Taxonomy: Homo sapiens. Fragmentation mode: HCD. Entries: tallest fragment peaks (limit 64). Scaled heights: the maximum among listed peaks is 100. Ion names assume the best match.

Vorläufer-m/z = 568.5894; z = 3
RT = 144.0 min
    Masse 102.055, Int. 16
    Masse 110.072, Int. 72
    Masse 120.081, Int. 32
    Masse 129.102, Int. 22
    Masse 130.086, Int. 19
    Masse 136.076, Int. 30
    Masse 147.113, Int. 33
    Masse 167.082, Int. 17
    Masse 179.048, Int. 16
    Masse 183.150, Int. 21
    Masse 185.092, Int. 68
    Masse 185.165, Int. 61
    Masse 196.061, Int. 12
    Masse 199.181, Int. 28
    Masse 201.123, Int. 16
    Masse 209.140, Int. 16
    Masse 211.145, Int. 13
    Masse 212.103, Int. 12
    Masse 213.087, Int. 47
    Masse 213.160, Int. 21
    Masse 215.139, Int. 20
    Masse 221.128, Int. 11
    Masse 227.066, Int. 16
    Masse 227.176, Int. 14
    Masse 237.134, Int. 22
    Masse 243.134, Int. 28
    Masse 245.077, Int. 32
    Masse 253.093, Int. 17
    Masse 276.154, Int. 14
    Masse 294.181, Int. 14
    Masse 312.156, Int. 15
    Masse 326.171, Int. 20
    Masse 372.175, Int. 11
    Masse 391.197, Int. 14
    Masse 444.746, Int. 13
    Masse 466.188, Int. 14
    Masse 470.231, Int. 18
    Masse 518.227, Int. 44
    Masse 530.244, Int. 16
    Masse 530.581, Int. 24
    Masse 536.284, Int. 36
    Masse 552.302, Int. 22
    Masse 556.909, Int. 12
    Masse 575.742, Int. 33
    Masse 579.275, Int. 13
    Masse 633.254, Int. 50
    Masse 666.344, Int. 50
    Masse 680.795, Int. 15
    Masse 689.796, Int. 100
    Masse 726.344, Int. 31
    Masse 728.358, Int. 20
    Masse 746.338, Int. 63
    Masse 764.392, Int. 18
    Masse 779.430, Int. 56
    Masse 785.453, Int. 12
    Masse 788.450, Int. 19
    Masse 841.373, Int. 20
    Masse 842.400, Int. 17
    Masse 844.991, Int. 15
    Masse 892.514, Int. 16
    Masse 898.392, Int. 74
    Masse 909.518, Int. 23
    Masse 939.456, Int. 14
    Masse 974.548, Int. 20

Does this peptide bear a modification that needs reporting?
Yes, specifically carbamidomethylation on C14.

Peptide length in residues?
14 residues.

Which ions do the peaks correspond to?
y1 (179.048) | y3 (466.188) | y4 (579.275) | y5 (726.344) | y6 (841.373) | y7 (898.392) | y8^2+ (518.227) | y9^2+ (575.742) | y10^2+ (633.254) | y11^2+ (689.796) | y12^2+ (746.338) | y13^3+ (530.244) | b2 (213.087) | b3 (326.171) | y11-H2O^2+ (680.795) | a2 (185.092) | int(PL-CO) (183.150) | int(LL-CO) (199.181) | int(PL) (211.145) | int(LL) (227.176) | int(DH) (253.093) | Imm-H (110.072) | Imm-F (120.081) | y13^3+ iso1 (530.581)

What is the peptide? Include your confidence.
{"DPLLDDHGDFIRMC[Carbamidomethyl]": "99%"}